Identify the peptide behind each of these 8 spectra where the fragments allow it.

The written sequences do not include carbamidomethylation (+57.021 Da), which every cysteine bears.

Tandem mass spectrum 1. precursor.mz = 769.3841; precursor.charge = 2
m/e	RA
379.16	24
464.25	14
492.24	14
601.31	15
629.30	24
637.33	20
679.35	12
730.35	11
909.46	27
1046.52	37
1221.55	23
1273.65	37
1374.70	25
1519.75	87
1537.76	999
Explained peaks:
| m/z | ion |
|---|---|
| 909.46 | y8 |
| 1046.52 | y9 +H |
| 1273.65 | y11 +NI |
| 637.33 | y11++ |
| 1374.70 | y12 +T |
| 379.16 | b3 +YTN |
| 492.24 | b4 +I |
| 629.30 | b5 +H |
| 730.35 | b6 +T |
| 1221.55 | b10 |
| 464.25 | a4 |
| 601.31 | a5 |
| 1537.76 | precursor |
First choice: YTNIHTQAYEVAK
Reliability: almost certain
PTMs: none
Elemental formula: C69H104N18O22
Matched intensity: 93%
From protein: Glutamate decarboxylase (Amuc_0372, B2UN99)

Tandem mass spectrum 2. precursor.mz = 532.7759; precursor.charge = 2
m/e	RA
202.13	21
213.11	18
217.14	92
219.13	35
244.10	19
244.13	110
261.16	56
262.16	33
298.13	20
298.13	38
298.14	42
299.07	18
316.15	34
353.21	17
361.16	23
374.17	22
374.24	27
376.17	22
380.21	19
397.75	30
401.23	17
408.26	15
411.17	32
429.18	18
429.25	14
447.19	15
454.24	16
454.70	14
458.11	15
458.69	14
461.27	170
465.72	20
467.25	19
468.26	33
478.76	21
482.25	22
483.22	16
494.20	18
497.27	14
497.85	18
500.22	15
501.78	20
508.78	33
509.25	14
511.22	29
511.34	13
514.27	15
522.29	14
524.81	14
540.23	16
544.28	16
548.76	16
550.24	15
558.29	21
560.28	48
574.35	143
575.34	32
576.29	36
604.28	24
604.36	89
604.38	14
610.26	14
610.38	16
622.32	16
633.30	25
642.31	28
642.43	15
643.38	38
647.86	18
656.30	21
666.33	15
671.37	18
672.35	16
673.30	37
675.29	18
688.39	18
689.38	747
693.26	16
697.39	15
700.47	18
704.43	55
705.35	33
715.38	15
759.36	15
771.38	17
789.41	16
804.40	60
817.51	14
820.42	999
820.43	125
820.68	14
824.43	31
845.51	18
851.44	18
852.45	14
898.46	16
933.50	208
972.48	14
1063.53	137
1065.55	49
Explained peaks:
| m/z | ion |
|---|---|
| 261.16 | y2 +NK |
| 374.24 | y3 +I |
| 461.27 | y4 +S |
| 574.35 | y5 +L |
| 689.38 | y6 +N(+0.98) |
| 820.42 | y7 +M |
| 933.50 | y8 +L |
| 467.25 | y8++ |
| 376.17 | b3 +MLM |
| 604.28 | b5 +N(+0.98)L |
| 804.40 | b7 +SI |
| 244.13 | y2-NH3 |
| 671.37 | y6-H2O |
| 672.35 | y6-NH3 |
| 673.30 | b6-H2O |
| 217.14 | a2 |
| 576.29 | a5 |
| 447.19 | internal-MN(+0.98)LS |
First choice: MLMN(+0.98)LSINK
Reliability: about even
Not ruled out: MLMN(+0.98)ISINK [about even]
Leucine and isoleucine cannot be told apart here.

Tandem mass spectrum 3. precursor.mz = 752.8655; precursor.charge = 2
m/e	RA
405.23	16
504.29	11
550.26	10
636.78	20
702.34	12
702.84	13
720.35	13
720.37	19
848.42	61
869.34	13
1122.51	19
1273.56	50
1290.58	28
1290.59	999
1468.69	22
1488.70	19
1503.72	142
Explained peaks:
| m/z | ion |
|---|---|
| 405.23 | y3 +VMR |
| 504.29 | y4 +V |
| 720.37 | y6 +DT |
| 848.42 | y7 +Q |
| 1122.51 | y9 +NC |
| 1290.59 | y11 +PA |
| 702.34 | y12++ +L |
| 1273.56 | y11-NH3 |
| 636.78 | y11-H2O++ |
First choice: TLPANCQDTVVMR
Reliability: almost certain
PTMs: only the fixed ones
Elemental formula: C61H105N19O21S2
Matched intensity: 82%
From protein: Glutamate decarboxylase (Amuc_0372, B2UN99)

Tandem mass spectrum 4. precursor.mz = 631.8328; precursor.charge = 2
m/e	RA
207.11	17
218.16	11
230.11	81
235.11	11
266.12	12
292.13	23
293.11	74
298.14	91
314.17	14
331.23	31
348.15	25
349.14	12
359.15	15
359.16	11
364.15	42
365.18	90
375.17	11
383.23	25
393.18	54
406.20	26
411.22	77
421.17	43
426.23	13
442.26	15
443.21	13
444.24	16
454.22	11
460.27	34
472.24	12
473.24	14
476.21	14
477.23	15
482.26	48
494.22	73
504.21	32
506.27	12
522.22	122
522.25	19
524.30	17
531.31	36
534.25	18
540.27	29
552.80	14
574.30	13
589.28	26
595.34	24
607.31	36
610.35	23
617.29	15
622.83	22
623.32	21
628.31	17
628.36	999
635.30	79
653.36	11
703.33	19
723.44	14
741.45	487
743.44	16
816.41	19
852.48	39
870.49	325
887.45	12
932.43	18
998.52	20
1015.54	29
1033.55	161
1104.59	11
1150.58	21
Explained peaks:
| m/z | ion |
|---|---|
| 331.23 | y3 +IAK |
| 460.27 | y4 +E |
| 531.31 | y5 +A |
| 628.36 | y6 +P |
| 741.45 | y7 +L |
| 870.49 | y8 +E |
| 1033.55 | y9 +Y |
| 1104.59 | y10 +A |
| 552.80 | y10++ |
| 230.11 | b3 +TGA |
| 393.18 | b4 +Y |
| 522.22 | b5 +E |
| 635.30 | b6 +L |
| 932.43 | b9 +PAE |
| 442.26 | y4-H2O |
| 610.35 | y6-H2O |
| 723.44 | y7-H2O |
| 852.48 | y8-H2O |
| 1015.54 | y9-H2O |
| 375.17 | b4-H2O |
| 504.21 | b5-H2O |
| 617.29 | b6-H2O |
| 365.18 | a4 |
| 494.22 | a5 |
| 607.31 | a6 |
| 622.83 | precursor-H2O++ |
| 623.32 | precursor-NH3++ |
| 235.11 | internal-AY |
| 292.13 | internal-GAY |
| 293.11 | internal-YE |
| 298.14 | internal-PAE |
| 314.17 | internal-AEI |
| 364.15 | internal-AYE |
| 406.20 | internal-YEL |
| 411.22 | internal-ELPA |
| 421.17 | internal-GAYE |
| 477.23 | internal-AYEL |
| 482.26 | internal-PAEIA |
First choice: TGAYELPAEIAK
Reliability: almost certain
PTMs: none
Elemental formula: C57H91N13O19
Matched intensity: 87%
From protein: Glutamate decarboxylase (Amuc_0372, B2UN99)

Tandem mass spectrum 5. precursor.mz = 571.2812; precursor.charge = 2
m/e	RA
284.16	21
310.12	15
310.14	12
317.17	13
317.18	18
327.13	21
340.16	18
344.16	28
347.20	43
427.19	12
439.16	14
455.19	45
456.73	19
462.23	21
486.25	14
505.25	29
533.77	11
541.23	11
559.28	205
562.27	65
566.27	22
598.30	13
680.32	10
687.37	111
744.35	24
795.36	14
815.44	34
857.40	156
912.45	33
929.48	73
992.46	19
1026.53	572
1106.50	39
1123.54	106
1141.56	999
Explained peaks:
| m/z | ion |
|---|---|
| 347.20 | y3 +TAR |
| 462.23 | y4 +D |
| 559.28 | y5 +P |
| 687.37 | y6 +K |
| 815.44 | y7 +Q |
| 929.48 | y8 +N |
| 1026.53 | y9 +P |
| 327.13 | b3 +DPN |
| 455.19 | b4 +Q |
| 795.36 | b7 +KPD |
| 912.45 | y8-NH3 |
| 456.73 | y8-NH3++ |
| 505.25 | y9-NH3++ |
| 427.19 | a4 |
| 562.27 | precursor-H2O++ |
| 1141.56 | precursor |
| 340.16 | internal-PNQ |
First choice: DPNQKPDTAR
Reliability: almost certain
PTMs: none
Elemental formula: C46H76N16O18
Matched intensity: 81%
From protein: Glutamate decarboxylase (Amuc_0372, B2UN99)

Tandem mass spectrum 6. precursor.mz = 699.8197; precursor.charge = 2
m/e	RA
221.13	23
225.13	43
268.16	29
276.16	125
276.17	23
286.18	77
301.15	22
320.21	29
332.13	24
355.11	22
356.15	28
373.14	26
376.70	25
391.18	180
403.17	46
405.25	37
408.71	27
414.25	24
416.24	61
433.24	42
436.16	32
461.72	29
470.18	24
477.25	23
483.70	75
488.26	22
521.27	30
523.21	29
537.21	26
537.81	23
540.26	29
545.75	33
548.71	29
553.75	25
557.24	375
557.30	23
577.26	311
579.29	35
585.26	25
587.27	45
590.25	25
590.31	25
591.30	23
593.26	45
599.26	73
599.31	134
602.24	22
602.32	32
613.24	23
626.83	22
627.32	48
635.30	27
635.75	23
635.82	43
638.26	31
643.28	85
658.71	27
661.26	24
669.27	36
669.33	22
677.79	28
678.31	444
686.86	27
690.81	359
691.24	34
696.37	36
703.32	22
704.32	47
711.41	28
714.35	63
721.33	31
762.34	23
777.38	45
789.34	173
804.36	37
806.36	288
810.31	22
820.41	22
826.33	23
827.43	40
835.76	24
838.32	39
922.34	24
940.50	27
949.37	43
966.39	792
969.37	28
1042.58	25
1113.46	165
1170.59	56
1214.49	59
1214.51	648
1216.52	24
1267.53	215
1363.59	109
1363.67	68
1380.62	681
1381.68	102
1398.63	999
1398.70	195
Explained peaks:
| m/z | ion |
|---|---|
| 276.16 | y2 +EK |
| 391.18 | y3 +D |
| 577.26 | y4 +W |
| 678.31 | y5 +T |
| 806.36 | y6 +Q |
| 966.39 | y7 +C |
| 483.70 | y7++ |
| 1113.46 | y8 +F |
| 557.24 | y8++ |
| 1214.51 | y9 +T |
| 643.28 | y10++ +A |
| 286.18 | b3 +LAT |
| 433.24 | b4 +F |
| 721.33 | b6 +CQ |
| 789.34 | y6-NH3 |
| 949.37 | y7-NH3 |
| 1267.53 | y10-H2O |
| 268.16 | b3-H2O |
| 703.32 | b6-H2O |
| 804.36 | b7-H2O |
| 690.81 | precursor-H2O++ |
| 1398.63 | precursor |
| 436.16 | internal-FCQ |
| 537.21 | internal-TFCQ |
First choice: LATFCQTWDEK
Reliability: almost certain
PTMs: only the fixed ones
Elemental formula: C62H91N15O20S
Matched intensity: 61%
From protein: Glutamate decarboxylase (Amuc_0372, B2UN99)

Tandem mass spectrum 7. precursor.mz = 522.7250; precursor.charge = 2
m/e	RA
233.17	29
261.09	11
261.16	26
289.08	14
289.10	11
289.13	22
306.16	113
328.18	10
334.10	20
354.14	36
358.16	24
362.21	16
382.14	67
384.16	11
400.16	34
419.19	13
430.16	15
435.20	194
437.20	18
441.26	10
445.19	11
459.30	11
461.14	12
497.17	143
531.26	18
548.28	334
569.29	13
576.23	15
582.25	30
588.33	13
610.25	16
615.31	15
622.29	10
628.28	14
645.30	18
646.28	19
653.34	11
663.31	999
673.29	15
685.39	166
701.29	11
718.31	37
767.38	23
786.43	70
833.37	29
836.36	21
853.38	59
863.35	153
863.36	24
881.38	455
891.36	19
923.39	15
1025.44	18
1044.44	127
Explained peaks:
| m/z | ion |
|---|---|
| 306.16 | y2 +MR |
| 435.20 | y3 +E |
| 548.28 | y4 +I |
| 663.31 | y5 +D |
| 881.38 | y6 +W(+31.99) |
| 382.14 | b2 +YW(+31.99) |
| 497.17 | b3 +D |
| 610.25 | b4 +I |
| 289.13 | y2-NH3 |
| 531.26 | y4-NH3 |
| 645.30 | y5-H2O |
| 646.28 | y5-NH3 |
| 863.36 | y6-H2O |
| 582.25 | a4 |
| 1044.44 | precursor |
| 261.09 | internal-EM |
| 334.10 | internal-W(+31.99)D |
| 576.23 | internal-W(+31.99)DIE |
First choice: YW(+31.99)DIEMR
Reliability: highly likely
PTMs: dioxidation on W2
Elemental formula: C46H65N11O15S
Matched intensity: 72%
From protein: Glutamate decarboxylase (Amuc_0372, B2UN99)

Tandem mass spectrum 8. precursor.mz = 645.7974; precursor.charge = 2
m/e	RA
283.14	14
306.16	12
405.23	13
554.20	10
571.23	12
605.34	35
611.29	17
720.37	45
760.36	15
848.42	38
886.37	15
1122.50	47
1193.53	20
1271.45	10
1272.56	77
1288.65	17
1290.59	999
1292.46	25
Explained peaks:
| m/z | ion |
|---|---|
| 306.16 | y2 +MR |
| 405.23 | y3 +V |
| 605.34 | y5 +TV |
| 720.37 | y6 +D |
| 848.42 | y7 +Q |
| 1122.50 | y9 +NC |
| 1193.53 | y10 +A |
| 283.14 | b3 +PAN |
| 571.23 | b5 +CQ |
| 886.37 | b8 +DTV |
| 554.20 | b5-NH3 |
| 1290.59 | precursor |
First choice: PANCQDTVVMR
Reliability: almost certain
PTMs: only the fixed ones
Elemental formula: C51H87N17O18S2
Matched intensity: 89%
From protein: Glutamate decarboxylase (Amuc_0372, B2UN99)

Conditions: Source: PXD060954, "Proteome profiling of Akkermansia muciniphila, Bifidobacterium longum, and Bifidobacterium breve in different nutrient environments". The sample material stems from Akkermansia muciniphila ATCC BAA-835. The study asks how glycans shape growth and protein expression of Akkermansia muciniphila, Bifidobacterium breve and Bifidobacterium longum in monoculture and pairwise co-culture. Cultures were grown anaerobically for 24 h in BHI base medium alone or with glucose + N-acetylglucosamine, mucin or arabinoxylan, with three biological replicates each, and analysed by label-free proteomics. The digestion used trypsin. For these measurements the instrument was timsTOF Pro.